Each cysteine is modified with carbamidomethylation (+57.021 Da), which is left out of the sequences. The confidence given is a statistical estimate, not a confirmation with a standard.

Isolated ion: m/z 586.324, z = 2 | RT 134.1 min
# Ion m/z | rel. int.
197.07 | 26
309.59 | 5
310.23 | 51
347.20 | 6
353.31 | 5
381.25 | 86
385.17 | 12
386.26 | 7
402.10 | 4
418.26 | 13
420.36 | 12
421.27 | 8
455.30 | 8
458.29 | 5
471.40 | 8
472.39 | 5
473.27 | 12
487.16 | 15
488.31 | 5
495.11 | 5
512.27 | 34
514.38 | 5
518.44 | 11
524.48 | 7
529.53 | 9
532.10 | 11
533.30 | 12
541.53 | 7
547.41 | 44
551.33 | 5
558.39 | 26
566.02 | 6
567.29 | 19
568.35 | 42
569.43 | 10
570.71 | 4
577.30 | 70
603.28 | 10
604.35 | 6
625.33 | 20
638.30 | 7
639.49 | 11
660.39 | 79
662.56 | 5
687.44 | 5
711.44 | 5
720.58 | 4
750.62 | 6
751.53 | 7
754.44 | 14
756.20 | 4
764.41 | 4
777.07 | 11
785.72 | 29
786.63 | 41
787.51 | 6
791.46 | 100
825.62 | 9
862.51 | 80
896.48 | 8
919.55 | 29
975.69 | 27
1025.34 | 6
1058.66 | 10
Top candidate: [Delta:H(2)C(2)]-IGLAMIEAAEK
Chance of being right: 85%
Matched intensity: 58%
Source protein: Cysteine synthase (cysK, P37887)
Neutral mass: 1170.633 Da
Identified fragments: [(347.20, "y3 +AEK"), (418.26, "y4 +A"), (547.41, "y5 +E"), (660.39, "y6 +I"), (791.46, "y7 +M"), (862.51, "y8 +A"), (975.69, "y9 +L"), (197.07, "b2 +[Delta:H(2)C(2)]-IG"), (310.23, "b3 +L"), (381.25, "b4 +A"), (512.27, "b5 +M"), (625.33, "b6 +I"), (754.44, "b7 +E"), (825.62, "b8 +A"), (896.48, "b9 +A"), (353.31, "a4"), (577.30, "p-18^2")]

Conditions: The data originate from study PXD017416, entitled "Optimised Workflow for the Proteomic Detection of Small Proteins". The sample was prepared from Bacillus subtilis subsp. subtilis str. 168. The sample: strain: 168 trp+; material: cells; extract: trypsin digest; method: LTQ Orbitrap Elite, CID. The peptides come from proteins digested with trypsin. Method used for fragmentation: CID. Fragment tolerance: 0.5 m/z.